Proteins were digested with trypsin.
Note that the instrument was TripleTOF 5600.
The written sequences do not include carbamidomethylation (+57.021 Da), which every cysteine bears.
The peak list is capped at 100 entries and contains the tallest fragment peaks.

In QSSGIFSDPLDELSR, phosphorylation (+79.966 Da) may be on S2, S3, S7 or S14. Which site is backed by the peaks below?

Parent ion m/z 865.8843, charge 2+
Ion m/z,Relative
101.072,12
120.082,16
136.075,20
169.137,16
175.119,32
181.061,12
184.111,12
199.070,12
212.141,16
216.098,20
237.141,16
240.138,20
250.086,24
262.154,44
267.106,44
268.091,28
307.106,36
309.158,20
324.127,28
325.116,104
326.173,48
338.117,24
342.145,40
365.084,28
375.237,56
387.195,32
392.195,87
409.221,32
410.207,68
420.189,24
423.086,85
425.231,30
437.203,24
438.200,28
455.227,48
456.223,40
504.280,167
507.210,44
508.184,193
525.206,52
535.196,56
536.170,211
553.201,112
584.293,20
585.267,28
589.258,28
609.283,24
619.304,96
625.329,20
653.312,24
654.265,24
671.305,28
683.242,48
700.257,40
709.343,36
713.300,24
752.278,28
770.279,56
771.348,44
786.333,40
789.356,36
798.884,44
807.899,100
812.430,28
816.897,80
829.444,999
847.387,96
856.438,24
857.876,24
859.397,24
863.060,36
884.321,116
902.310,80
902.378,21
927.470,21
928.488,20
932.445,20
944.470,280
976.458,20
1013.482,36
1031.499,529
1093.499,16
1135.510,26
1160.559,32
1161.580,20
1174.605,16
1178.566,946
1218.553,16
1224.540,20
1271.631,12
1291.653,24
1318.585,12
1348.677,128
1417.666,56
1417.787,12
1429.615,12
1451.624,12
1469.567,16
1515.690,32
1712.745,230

When tested against b2 at 216.098 and y13 at 1515.690, the placement at S3 holds and the placement at S2 does not. ion(s): y9 at 1031.499, y10 at 1178.566 and y12 at 1348.677 | fits: S3 | does not fit: S7. ion(s): y7 at 829.444, y9 at 1031.499 and y10 at 1178.566 | fits: S3 | does not fit: S14. The site is S3, that is, QSS(ph)GIFSDPLDELSR.

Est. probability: 0.98
Peak identities:
101.07	a1
120.08	F immonium
175.12	y1
199.07	b2-NH3
216.10	b2
262.15	y2
326.17	int. DPL
342.15	b4-H3PO4
365.08	b3-H2O
375.24	y3
423.09	b4-NH3
455.23	b5-H3PO4
504.28	y4
525.21	a5
535.20	b5-H2O
536.17	b5-NH3
553.20	b5
619.30	y5
683.24	b6-NH3
700.26	b6
709.34	y13-H3PO4++
770.28	b7-NH3
812.43	y7-NH3
816.90	parent-H3PO4++
829.44	y7
884.32	b8-H2O
944.47	y8
1013.48	y9-H2O
1031.50	y9
1160.56	y10-H2O
1178.57	y10
1291.65	y11
1348.68	y12
1451.62	b13-H2O
1515.69	y13